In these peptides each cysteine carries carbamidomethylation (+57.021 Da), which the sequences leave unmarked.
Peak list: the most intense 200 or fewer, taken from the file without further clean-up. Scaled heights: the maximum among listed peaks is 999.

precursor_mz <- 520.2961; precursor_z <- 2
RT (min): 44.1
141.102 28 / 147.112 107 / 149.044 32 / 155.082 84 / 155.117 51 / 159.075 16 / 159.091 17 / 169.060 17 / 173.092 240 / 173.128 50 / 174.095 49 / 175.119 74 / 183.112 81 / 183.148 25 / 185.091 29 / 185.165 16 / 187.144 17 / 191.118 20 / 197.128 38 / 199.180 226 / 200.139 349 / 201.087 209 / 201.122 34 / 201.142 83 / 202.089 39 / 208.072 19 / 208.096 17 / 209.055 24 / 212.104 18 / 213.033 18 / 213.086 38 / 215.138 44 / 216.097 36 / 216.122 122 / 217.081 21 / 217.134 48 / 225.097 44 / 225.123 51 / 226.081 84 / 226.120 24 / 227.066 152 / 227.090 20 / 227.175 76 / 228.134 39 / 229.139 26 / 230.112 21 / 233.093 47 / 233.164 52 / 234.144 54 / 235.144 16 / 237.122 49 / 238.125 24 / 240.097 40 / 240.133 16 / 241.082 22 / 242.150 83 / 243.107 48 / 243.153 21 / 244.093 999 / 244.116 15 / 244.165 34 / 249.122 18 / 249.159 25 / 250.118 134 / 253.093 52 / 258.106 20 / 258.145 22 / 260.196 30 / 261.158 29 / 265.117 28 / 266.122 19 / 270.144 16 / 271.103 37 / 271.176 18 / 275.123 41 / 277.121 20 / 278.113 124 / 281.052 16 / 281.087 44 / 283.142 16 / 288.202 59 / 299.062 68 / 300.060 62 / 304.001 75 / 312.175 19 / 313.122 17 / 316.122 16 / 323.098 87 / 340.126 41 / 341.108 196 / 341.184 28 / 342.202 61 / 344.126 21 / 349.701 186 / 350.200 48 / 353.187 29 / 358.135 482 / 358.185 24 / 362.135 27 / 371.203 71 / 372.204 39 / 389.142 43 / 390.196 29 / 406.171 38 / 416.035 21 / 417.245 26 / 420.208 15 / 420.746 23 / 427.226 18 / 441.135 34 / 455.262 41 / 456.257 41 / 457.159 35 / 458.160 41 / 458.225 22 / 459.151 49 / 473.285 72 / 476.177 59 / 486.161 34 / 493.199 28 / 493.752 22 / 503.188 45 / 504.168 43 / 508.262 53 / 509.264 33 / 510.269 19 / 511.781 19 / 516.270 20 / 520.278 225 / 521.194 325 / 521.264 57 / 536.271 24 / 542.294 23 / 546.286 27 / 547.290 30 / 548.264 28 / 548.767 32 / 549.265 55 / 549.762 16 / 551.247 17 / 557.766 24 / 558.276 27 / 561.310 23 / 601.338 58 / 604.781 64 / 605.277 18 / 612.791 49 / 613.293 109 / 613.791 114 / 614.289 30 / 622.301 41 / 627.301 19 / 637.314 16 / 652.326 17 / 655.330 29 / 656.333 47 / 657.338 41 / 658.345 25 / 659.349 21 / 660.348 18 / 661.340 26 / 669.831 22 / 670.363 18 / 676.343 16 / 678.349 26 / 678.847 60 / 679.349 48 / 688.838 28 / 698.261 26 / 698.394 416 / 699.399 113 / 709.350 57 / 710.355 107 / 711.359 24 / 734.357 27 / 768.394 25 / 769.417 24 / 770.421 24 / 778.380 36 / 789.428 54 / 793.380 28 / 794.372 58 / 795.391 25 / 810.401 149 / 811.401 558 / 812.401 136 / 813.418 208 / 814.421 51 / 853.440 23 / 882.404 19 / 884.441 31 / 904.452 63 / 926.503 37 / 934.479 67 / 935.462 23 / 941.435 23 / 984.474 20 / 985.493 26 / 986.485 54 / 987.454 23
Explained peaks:
y1 175.119
a2 199.180
b2 227.175
y2-NH3 271.176
y2 288.202
y6-NH3++ 341.184
b3 342.202
y6++ 349.701
y6++ isotope 350.200
y4-NH3 456.257
y4 473.285
precursor-NH3++ 511.781
y5 601.338
y6 698.394
y6 isotope 699.399
y7 813.418
y7 isotope 814.421
y8 926.503
Match: LLDPQGQLR (highly likely)
Precursor mass error: -4.4 ppm
Matched intensity: 15%
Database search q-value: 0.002
Measured neutral mass: 1038.578 Da
Stretches of unproven order: G6-Q7
Another precursor seems to contribute: TVSPDRLELEAAQK [z=3] - y1 147.112, b2 201.122, y4 417.245, y5 546.286, b6 656.333, b7 769.417

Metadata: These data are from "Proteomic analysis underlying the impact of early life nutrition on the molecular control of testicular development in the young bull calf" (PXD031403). Source species: Bos taurus. Conditions of this sample: material: testes parenchyma. Protease: trypsin. Mass spectrometer Q Exactive, fragmentation HCD.